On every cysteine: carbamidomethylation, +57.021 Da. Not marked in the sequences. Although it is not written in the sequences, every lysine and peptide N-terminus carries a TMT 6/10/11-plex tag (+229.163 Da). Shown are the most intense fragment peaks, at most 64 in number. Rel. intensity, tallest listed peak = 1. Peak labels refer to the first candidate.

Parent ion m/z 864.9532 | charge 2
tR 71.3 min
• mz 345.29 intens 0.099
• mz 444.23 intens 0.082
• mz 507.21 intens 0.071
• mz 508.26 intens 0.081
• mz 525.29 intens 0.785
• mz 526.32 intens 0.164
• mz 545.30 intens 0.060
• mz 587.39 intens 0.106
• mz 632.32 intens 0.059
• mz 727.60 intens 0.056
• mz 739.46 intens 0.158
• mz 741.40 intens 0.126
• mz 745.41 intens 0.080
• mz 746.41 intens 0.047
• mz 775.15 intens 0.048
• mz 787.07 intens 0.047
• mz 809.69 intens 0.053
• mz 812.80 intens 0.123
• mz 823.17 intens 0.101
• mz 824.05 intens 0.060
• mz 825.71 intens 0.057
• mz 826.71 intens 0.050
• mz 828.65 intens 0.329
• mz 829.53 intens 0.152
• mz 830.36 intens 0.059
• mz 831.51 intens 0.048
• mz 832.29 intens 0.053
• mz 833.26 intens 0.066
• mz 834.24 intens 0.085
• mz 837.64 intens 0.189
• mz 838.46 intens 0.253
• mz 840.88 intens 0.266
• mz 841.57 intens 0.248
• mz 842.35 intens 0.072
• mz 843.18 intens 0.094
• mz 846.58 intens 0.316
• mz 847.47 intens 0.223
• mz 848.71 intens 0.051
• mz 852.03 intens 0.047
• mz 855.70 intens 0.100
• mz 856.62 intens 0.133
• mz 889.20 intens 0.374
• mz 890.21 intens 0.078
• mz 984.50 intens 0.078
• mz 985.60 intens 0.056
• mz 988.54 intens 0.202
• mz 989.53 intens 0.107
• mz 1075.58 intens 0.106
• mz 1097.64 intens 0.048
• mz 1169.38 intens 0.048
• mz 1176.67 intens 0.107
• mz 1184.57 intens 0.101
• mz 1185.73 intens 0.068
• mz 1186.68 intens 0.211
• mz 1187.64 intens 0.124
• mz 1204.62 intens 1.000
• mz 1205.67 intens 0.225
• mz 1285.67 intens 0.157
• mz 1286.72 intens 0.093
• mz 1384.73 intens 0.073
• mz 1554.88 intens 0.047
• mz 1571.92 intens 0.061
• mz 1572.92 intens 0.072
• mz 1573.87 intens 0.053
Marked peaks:
525.29 → y5
741.40 → y7
984.50 → y9
1097.64 → y10
1184.57 → y11
1285.67 → y12
1384.73 → y13
345.29 → b1
444.23 → b2
545.30 → b3
632.32 → b4
745.41 → b5
988.54 → b7
1075.58 → b8
1204.62 → b9
1554.88 → b13
508.26 → y5-NH3
841.57 → b6-H2O
1186.68 → b9-H2O
526.32 → y5 13C
746.41 → b5 13C
985.60 → y9 13C
989.53 → b7 13C
1185.73 → y11 13C
1187.64 → b9-H2O 13C
1205.67 → b9 13C
1286.72 → y12 13C
Interpretation: DVTSLNESEPPGVR
ID confidence: 99%
PTMs: only the fixed ones
Calculated mass: 1727.8893 Da
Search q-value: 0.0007
Source protein: StAR-related lipid transfer protein 13 (STARD13, Q9Y3M8)
Location: 554-567

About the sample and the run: Organism(s): Homo sapiens. Sample conditions: material: GFP-trap pulldown from cultured cells; treatment: GFP-trap pull-down; method: TMT 10plex, high-pH fractionated, SPS-MS3, Proteome Discoverer result file. The digest was prepared with trypsin. The data were collected using CID fragmentation. MS2 resolution: low (0.5 m/z tolerance).